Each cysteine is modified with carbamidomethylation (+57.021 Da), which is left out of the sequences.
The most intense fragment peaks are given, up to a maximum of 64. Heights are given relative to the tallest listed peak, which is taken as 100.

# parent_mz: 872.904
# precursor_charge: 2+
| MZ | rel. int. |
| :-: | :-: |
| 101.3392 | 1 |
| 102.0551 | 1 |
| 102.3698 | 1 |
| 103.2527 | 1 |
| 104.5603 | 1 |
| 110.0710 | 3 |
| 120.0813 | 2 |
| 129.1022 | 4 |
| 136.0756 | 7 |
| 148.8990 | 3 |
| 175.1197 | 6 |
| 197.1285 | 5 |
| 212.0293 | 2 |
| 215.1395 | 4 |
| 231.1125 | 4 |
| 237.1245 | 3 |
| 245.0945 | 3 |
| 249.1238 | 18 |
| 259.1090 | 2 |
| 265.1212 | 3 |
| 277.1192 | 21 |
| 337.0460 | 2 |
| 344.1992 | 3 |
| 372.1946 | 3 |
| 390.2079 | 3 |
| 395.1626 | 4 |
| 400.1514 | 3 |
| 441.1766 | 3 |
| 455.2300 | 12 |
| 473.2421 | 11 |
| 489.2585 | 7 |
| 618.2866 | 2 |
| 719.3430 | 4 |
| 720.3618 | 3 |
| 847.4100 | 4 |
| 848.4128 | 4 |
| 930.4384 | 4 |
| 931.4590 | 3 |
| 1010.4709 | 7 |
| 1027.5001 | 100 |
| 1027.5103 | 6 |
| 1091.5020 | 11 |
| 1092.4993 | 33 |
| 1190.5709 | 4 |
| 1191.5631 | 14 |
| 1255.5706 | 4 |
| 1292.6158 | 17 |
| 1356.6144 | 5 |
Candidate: EFLTYPM[Oxidation]QTEWQR, 99%
Elemental formula: C79H113N19O24S
Theoretical neutral mass: 1743.7927 Da
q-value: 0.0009
From protein: Dedicator of cytokinesis protein 4 (DOCK4, Q8N1I0)
Residues: 1239-1251
Precursor neutral mass: 1743.793 Da
Residues the ladder does not order: E1-F2, T4-Y5, P6-M7, T9-E10, W11-Q12
Fragment annotation: 102.0551 a1, 120.0813 immonium F, 136.0756 immonium Y, 175.1197 y1, 249.1238 a2, 259.1090 b2-H2O, 277.1192 b2, 372.1946 b3-H2O, 390.2079 b3, 473.2421 b4-H2O, 489.2585 y3, 719.3430 y5, 847.4100 y6, 1027.5001 y8-CH4SO, 1091.5020 y8, 1190.5709 y9-CH4SO

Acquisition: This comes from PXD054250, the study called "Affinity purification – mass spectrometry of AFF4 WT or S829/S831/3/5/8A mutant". Sample: Homo sapiens. The study tests whether phosphorylation of the AFF4 S831 site, an insulin-dependent P70S6K substrate, changes protein interactions within the Super Elongation Complex. HEK293T cells expressing RFP (negative control), FLAG-tagged wild-type mouse AFF4 or a phosphosite alanine mutant were stimulated with insulin, then subjected to anti-FLAG affinity purification and LC-MS/MS of interacting proteins. The digesting enzyme was trypsin. MS/MS acquired on Orbitrap Fusion Lumos. Charge deconvolution was applied to those fragments whose charge was readable.